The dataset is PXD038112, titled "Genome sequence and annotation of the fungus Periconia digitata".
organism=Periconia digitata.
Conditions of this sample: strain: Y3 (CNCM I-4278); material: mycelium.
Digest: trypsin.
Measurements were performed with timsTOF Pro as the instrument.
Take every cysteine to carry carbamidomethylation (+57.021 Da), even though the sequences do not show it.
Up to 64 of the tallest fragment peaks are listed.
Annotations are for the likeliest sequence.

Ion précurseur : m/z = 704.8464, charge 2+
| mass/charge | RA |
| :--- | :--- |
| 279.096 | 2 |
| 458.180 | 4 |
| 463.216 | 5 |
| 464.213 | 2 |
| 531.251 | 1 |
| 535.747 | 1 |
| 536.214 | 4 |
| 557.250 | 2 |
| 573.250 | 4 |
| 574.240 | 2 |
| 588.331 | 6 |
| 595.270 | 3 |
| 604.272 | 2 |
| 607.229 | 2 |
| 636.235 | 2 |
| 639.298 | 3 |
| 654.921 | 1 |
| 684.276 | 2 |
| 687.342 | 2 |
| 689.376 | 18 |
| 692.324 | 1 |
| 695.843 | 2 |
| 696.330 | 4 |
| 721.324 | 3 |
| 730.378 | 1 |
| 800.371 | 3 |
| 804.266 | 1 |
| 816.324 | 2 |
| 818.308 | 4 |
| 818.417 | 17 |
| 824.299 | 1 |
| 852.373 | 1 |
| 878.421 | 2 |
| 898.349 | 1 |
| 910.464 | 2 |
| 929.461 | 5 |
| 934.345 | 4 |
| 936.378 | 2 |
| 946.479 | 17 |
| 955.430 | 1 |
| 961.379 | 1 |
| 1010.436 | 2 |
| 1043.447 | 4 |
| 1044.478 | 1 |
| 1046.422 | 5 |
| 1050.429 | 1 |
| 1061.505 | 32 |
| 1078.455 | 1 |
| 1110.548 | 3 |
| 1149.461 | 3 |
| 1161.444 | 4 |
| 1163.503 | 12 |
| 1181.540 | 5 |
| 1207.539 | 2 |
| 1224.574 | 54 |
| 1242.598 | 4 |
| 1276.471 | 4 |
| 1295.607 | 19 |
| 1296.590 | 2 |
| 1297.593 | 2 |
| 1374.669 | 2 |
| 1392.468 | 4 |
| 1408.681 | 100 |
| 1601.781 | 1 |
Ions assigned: y5 at 588.331 | y6 at 689.376 | y7 at 818.417 | y8 at 946.479 | y9 at 1061.505 | y9(2+) at 531.251 | y10 at 1224.574 | y11 at 1295.607 | b4 at 463.216 | b8 at 936.378 | b9 at 1050.429 | b10 at 1163.503 | y8-17 at 929.461 | y9-17 at 1044.478 | y10-17 at 1207.539 | y10-17(2+) at 604.272 | y11-18(2+) at 639.298 | b5-17 at 574.240 | parent-18(2+) at 695.843 | parent-17(2+) at 696.330 | parent at 1408.681 | internal YD at 279.096
Match: LAYDQETDNLVK, confident
Formula: C61H97N15O23; Error: -7.0 ppm; Matched intensity: 75%; Bond coverage: 10 of 11; Source protein: Uncharacterized protein (PDIGIT_LOCUS14485, A0A9W4UT07); Position in protein: 478-489; Species: Periconia digitata; Observed mass: 1407.678 Da
Further peaks fit a co-eluting peptide: KSDGADEDDLDDI [z=2] - b8 at 818.308 | b10 at 1046.422 | b11 at 1161.444 | b12 at 1276.471